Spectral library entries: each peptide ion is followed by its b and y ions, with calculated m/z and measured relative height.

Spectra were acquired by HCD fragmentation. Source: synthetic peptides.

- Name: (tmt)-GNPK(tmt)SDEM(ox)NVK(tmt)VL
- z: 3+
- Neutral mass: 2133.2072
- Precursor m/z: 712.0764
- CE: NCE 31
Peak,peak_mz,Relative,annotation
1,529.31,10000,b6++
2,593.83,1899,b7++
3,401.23,1400,b2
4,588.43,1300,y3
5,428.28,900,b4++
6,1077.62,800,y7
7,724.37,700,b9++
8,773.90,600,b10++
9,801.54,500,y5
10,867.50,500,y11++
11,287.19,400,b1
12,471.79,400,b5++
13,687.50,400,y4
14,924.52,200,y12++
15,231.17,100,y2
16,1057.60,100,b6

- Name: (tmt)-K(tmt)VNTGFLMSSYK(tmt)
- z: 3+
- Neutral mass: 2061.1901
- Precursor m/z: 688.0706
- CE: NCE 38
Peak,peak_mz,Relative,annotation
1,539.34,10000,y2
2,553.34,9902,b6++
3,479.81,7300,b5++
4,609.88,6201,b7++
5,713.40,4800,y4
6,376.28,3501,y1
7,844.44,2900,y5
8,626.37,2600,y3
9,400.77,1700,b3++
10,451.30,1500,b4++
11,675.40,1400,b8++
12,957.53,1000,y6
13,587.43,800,b1
14,294.22,700,b1++
15,958.61,700,b5
16,1105.68,700,b6
17,343.75,600,b2++
18,718.92,600,b9++
19,1218.76,400,b7
20,686.50,300,b2
21,800.54,300,b3
22,1161.62,300,y8
23,762.44,200,b10++
24,901.59,200,b4
25,1104.60,200,y7
26,1262.67,100,y9
27,1349.80,100,b8
28,1376.71,100,y10

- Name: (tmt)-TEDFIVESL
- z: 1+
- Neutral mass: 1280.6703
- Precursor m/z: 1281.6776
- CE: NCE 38
Peak,peak_mz,Relative,annotation
1,575.29,10000,b3
2,722.36,5200,b4
3,835.44,2600,b5
4,460.26,1100,b2
5,331.22,900,b1
6,934.51,900,b6
7,1063.55,400,b7

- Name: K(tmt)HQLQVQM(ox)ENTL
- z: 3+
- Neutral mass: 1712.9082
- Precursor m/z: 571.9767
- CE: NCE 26
Peak,peak_mz,Relative,annotation
1,684.37,10000,b9++
2,741.39,9677,b10++
3,546.33,9031,b7++
4,619.85,6610,b8++
5,482.30,6126,b6++
6,312.19,5646,b3++
7,233.15,4839,y2
8,432.77,4354,b5++
9,368.74,3870,b4++
10,495.32,2742,b2
11,132.10,1935,y1
12,791.91,1935,b11++
13,248.17,1452,b2++
14,623.38,968,b3
15,963.59,806,b6
16,864.53,484,b5

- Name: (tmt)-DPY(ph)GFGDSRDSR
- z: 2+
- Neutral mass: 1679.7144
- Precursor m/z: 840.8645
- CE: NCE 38
Peak,peak_mz,Relative,annotation
1,345.20,10000,b1
2,262.15,4600,y2
3,620.31,2000,y5
4,668.77,1200,y11++
5,377.18,900,y3
6,1061.42,900,b7
7,175.12,700,y1
8,1336.53,600,y11
9,442.25,300,b2
10,685.28,300,b3
11,753.81,300,b11++
12,498.73,200,y9++
13,710.29,200,b10++
14,742.30,200,b4
15,996.45,200,y9
16,889.37,100,b5
17,946.39,100,b6
18,1419.58,100,b10

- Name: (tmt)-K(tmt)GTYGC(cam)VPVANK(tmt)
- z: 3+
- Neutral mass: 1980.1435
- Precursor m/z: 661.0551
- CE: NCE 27
Peak,peak_mz,Relative,annotation
1,612.84,10000,b7++
2,757.48,3799,y5
3,379.24,3601,y5++
4,563.31,2400,b6++
5,561.36,1300,y3
6,710.90,1000,b9++
7,660.42,700,y4
8,490.32,600,y2
9,1224.68,600,b7
10,454.78,400,b4++
11,746.42,400,b10++
12,376.28,300,y1
13,428.78,300,y6++
14,373.25,200,b3++
15,483.29,200,b5++
16,856.55,100,y6
17,1125.61,100,b6